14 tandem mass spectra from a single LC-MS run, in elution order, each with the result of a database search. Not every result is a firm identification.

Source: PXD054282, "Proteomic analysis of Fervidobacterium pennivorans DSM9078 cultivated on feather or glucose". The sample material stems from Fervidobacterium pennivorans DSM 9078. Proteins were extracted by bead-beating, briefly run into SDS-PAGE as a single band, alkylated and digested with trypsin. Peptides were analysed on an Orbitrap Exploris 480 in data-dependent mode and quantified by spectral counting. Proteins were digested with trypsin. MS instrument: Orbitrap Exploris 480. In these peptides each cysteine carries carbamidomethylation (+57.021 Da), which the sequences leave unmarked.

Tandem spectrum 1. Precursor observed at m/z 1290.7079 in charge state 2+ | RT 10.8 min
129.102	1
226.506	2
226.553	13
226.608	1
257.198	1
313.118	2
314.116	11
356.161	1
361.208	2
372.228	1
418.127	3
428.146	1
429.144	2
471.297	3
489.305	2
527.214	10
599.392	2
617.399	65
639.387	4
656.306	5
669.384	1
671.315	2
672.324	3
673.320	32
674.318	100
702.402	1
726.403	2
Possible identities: none found

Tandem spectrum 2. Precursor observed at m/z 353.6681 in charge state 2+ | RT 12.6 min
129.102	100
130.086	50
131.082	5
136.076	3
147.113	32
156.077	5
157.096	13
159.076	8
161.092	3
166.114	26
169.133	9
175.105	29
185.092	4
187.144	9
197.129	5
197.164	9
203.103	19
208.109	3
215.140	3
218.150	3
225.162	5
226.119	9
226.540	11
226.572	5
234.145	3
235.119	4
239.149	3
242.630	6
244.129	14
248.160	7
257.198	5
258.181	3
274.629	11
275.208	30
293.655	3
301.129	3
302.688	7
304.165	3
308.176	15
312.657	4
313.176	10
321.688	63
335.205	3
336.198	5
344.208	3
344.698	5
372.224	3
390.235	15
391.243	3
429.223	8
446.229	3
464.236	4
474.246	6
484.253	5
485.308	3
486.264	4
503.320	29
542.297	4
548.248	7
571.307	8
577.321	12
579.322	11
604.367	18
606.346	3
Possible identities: no peptide assigned

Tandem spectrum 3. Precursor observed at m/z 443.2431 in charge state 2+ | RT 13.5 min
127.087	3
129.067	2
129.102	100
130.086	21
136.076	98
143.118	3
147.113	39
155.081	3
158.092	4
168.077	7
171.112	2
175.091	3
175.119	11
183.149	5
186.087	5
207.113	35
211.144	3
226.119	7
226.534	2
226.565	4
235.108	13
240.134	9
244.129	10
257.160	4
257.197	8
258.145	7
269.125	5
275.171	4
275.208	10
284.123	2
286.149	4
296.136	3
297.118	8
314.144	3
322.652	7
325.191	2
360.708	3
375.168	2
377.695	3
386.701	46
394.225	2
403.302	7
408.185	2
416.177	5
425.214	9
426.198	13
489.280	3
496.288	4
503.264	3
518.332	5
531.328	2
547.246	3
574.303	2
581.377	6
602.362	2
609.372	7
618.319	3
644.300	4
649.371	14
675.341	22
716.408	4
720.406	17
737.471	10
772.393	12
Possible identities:
1) IPGEEGRK [80%]
Fragment annotation: 129.102 is y1-H2O; 130.086 is y1-NH3; 147.113 is y1; 183.149 is a2; 211.144 is b2; 284.123 is PGE internal; 377.695 is y7-H2O²⁺; 386.701 is y7²⁺; 489.280 is y4; 618.319 is y5; 675.341 is y6; 772.393 is y7

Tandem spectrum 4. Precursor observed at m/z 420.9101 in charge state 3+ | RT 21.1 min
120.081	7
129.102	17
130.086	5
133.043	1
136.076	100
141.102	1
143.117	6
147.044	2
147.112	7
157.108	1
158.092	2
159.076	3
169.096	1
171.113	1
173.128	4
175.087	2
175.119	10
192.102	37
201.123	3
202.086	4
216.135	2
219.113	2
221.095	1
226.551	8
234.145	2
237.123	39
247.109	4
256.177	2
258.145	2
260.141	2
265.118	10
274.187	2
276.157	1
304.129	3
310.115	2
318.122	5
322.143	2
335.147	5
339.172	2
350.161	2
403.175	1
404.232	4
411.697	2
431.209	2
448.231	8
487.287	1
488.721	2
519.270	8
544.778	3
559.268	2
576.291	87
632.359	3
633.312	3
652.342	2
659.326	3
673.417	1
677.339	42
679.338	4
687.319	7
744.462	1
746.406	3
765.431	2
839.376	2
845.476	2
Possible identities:
1) ISSKVNPSTISK [90%]
Error: -0.0 ppm; Share of listed intensity explained: 10%; Residues whose order the peaks leave open: I1-S2, P7-I10
Fragment annotation: 129.102 is y1-H2O; 130.086 is y1-NH3; 147.112 is y1; 173.128 is a2; 201.123 is b2; 216.135 is y2-H2O; 234.145 is y2; 487.287 is y9²⁺; 632.359 is y6; 746.406 is y7; 845.476 is y8
Probably co-isolated: YTGALCR/2 at m/z 420.70, with 175.119 is y1; 265.118 is b2; 335.147 is y2; 448.231 is y3; 519.270 is y4; 576.291 is y5; 677.339 is y6

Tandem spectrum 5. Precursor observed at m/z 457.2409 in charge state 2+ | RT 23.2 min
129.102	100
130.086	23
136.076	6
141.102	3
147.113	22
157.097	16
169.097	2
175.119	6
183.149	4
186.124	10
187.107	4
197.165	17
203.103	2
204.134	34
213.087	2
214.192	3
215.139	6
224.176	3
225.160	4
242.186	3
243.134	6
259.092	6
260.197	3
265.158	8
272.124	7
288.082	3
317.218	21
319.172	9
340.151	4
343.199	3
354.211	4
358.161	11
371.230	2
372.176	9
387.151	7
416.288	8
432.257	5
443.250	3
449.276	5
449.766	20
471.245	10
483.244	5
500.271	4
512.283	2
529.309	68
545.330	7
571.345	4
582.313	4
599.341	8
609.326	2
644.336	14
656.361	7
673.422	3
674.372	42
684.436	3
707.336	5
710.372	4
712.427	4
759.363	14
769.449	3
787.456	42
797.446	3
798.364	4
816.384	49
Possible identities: no reliable match
Part of the spectrum fits: VGDDPIGSR/2 at m/z 458.23, with 157.097 is b2; 175.119 is y1; 272.124 is b3; 319.172 is y3; 387.151 is b4; 432.257 is y4; 529.309 is y5; 644.336 is y6; 759.363 is y7; 816.384 is y8

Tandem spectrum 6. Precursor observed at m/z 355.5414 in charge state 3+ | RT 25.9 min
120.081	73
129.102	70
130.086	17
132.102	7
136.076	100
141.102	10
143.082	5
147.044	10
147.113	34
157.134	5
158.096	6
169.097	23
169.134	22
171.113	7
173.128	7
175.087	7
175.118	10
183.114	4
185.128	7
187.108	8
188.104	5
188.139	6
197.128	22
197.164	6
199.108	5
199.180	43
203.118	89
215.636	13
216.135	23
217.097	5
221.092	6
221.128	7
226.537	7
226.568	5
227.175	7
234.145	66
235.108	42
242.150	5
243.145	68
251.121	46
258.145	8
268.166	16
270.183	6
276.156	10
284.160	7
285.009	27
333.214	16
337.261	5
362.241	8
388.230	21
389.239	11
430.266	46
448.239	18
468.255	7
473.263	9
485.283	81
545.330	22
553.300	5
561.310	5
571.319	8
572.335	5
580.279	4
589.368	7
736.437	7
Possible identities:
1) INTFNISKK [60%]
Fragment annotation: 120.081 is F immonium; 129.102 is y1-H2O; 130.086 is y1-NH3; 147.113 is y1; 362.241 is y3; 572.335 is y5-NH3; 589.368 is y5; 736.437 is y6

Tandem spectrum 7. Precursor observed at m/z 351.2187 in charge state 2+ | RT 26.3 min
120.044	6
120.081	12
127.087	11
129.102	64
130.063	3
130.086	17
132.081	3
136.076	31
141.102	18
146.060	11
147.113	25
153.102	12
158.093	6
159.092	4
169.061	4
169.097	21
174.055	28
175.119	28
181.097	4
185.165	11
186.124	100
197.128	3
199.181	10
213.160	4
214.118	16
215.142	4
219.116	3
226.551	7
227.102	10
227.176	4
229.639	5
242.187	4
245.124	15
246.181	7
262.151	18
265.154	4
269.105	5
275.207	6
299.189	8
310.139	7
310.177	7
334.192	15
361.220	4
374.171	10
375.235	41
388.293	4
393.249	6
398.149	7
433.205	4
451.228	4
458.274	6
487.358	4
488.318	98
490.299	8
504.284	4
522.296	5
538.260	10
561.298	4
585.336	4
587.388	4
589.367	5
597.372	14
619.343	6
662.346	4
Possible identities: unidentified

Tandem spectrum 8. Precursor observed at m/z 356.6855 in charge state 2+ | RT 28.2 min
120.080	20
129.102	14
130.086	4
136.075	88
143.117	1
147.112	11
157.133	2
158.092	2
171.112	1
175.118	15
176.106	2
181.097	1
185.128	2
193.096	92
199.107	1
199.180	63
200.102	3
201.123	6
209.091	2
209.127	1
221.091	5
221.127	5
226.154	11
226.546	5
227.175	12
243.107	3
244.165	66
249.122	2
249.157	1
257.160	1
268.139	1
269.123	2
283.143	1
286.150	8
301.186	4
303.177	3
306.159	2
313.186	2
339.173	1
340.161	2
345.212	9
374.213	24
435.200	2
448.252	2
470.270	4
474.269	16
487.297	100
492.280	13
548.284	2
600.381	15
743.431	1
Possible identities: unassigned

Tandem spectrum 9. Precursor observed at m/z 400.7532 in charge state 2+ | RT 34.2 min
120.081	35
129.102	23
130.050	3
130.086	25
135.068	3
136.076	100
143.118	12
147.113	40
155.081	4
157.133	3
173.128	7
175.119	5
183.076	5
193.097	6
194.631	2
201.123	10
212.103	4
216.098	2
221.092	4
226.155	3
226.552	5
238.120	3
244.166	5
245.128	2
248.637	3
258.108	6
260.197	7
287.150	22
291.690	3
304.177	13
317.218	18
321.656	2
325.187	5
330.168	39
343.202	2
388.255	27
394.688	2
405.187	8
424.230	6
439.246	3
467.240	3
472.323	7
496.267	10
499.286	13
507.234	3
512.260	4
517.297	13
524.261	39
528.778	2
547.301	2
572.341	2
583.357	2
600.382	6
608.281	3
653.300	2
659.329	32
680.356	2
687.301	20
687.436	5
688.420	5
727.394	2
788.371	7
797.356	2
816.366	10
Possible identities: unknown

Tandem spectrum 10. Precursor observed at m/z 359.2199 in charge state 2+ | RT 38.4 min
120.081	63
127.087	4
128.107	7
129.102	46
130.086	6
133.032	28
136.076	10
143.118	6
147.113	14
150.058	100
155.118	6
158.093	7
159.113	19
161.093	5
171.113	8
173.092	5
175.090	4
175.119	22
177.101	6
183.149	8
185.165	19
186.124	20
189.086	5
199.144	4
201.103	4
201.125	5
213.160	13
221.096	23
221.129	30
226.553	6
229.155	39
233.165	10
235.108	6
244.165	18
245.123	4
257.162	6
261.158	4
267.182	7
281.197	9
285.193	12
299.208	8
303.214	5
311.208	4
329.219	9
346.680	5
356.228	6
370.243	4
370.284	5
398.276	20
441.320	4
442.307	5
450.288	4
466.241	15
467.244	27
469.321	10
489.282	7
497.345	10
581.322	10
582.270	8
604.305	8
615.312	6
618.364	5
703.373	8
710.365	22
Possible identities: no reliable match

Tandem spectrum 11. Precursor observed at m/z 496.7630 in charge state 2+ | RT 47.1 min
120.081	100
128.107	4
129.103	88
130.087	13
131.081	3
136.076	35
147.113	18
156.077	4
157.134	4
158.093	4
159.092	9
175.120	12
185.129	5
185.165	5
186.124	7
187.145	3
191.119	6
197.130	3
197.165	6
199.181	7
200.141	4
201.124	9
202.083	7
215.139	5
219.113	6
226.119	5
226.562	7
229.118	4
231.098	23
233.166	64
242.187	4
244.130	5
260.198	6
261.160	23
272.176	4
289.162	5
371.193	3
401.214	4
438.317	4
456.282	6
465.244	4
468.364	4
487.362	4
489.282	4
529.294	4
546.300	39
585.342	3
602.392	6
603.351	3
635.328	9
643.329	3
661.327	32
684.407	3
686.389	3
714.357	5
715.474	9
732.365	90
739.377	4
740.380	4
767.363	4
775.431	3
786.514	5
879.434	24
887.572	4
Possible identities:
1) LFADGSLGGR [98%]
Error: +2.8 ppm; Share of listed intensity explained: 52%; Residues whose order the peaks leave open: S6-L7
Fragment annotation: 120.081 is F immonium; 158.093 is y1-NH3; 175.120 is y1; 191.119 is FA-CO internal; 201.124 is SL internal; 219.113 is FA internal; 233.166 is a2; 261.160 is b2; 289.162 is y3; 489.282 is y5; 546.300 is y6; 661.327 is y7; 714.357 is y8-H2O; 732.365 is y8; 879.434 is y9
Probably co-isolated: KLLTM(+15.99)TALDKVIK/3 at m/z 497.31, with 147.113 is y1; 242.187 is b2; 260.198 is y2; 487.362 is y4; 602.392 is y5; 603.351 is b5; 715.474 is y6; 786.514 is y7

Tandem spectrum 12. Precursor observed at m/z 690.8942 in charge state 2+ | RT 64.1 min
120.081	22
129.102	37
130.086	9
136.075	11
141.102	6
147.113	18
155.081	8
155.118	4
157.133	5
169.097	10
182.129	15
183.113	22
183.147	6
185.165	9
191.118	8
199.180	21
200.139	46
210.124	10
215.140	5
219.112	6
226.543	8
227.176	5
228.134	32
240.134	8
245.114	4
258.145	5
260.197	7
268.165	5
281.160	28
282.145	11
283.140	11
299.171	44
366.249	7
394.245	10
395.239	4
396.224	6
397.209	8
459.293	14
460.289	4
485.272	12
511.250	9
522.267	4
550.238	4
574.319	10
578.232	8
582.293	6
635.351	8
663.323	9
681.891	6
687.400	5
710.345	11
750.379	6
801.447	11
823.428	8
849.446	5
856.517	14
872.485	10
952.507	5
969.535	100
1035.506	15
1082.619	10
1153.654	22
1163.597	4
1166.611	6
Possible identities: no reliable match

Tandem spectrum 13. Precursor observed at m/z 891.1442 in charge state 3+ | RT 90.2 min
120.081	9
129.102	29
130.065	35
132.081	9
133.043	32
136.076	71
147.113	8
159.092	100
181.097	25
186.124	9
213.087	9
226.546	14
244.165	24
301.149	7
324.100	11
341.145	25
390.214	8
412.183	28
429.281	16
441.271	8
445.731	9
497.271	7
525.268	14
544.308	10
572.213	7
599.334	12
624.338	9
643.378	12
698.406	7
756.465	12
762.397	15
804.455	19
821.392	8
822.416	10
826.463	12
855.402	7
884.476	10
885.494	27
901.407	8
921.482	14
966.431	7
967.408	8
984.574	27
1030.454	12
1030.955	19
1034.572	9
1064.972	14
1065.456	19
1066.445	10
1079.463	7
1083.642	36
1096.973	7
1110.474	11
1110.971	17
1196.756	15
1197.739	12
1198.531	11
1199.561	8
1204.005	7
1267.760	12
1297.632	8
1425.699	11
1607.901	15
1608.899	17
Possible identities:
1) FANKDFVVIVLGGLGGDGAEHVSELK [60%]
Fragment annotation: 120.081 is F immonium; 129.102 is y1-H2O; 147.113 is y1; 822.416 is b7; 921.482 is b8; 1034.572 is b9; 1425.699 is y15

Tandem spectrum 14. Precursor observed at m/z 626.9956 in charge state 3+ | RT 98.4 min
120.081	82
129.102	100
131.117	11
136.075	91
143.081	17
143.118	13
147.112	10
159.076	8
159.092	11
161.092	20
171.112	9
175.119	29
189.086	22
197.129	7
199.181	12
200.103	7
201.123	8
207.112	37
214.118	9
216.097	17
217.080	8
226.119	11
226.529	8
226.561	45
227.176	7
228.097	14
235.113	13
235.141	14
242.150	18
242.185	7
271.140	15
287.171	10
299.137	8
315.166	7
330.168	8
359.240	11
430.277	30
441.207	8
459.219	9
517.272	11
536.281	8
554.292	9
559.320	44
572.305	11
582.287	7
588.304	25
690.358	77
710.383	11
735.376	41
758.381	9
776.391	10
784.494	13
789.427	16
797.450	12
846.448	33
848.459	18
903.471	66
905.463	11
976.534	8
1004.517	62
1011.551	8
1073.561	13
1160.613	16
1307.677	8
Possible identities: no reliable match